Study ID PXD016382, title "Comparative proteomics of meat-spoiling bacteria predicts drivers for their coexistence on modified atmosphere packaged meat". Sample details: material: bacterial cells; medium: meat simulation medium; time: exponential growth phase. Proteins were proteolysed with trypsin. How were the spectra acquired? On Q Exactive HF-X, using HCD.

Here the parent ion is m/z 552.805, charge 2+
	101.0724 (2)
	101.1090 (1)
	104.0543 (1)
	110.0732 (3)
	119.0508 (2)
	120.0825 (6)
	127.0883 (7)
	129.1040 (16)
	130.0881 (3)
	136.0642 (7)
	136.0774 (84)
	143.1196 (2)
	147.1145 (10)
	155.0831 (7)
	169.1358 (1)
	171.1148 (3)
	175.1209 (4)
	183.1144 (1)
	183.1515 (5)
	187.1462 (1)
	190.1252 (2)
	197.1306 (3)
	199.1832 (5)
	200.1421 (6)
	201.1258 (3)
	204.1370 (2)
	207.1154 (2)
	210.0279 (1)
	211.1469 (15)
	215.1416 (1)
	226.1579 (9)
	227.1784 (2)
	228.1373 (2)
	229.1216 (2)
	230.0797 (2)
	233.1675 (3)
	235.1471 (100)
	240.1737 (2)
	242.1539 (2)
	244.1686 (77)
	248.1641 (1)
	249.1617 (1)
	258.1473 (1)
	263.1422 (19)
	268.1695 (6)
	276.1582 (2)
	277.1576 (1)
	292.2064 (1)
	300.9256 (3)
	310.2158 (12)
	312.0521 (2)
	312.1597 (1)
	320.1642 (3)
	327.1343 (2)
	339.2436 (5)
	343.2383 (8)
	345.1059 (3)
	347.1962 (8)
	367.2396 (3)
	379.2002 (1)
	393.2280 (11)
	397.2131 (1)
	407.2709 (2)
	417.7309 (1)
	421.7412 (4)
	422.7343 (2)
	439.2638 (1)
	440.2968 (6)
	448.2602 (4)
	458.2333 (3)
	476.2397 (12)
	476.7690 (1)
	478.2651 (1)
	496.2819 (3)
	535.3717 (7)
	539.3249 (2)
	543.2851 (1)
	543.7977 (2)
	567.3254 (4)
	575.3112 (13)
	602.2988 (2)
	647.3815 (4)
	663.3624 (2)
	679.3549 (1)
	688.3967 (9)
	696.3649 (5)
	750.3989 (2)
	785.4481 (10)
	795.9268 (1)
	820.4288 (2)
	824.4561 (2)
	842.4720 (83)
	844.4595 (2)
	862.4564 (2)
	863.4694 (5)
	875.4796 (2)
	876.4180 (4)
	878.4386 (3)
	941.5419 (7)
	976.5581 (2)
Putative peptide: YVGPLVEAEK [near certain]
Mods: none
Chemical formula: C51H81N11O16
Explained intensity: 64%
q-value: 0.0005
Precursor neutral mass: 1103.595 Da
Specificity: one end was not made by the enzyme
Peak assignments: 101.1090 -> immonium K, 127.0883 -> internal-GP-28, 129.1040 -> y1-18, 130.0881 -> y1-17, 136.0774 -> immonium Y, 147.1145 -> y1, 155.0831 -> internal-GP, 183.1515 -> internal-PL-28, 201.1258 -> internal-VE-28, 211.1469 -> internal-PL, 229.1216 -> internal-VE, 235.1471 -> a2, 258.1473 -> y2-18, 263.1422 -> b2, 268.1695 -> internal-GPL, 276.1582 -> y2, 310.2158 -> internal-PLV, 320.1642 -> b3, 347.1962 -> y3, 367.2396 -> internal-VGPL, 393.2280 -> y7^2, 421.7412 -> y8^2, 439.2638 -> internal-PLVE, 458.2333 -> y4-18, 476.2397 -> y4, 543.7977 -> parent-18^2, 575.3112 -> y5, 688.3967 -> y6, 785.4481 -> y7, 824.4561 -> y8-18, 842.4720 -> y8, 941.5419 -> y9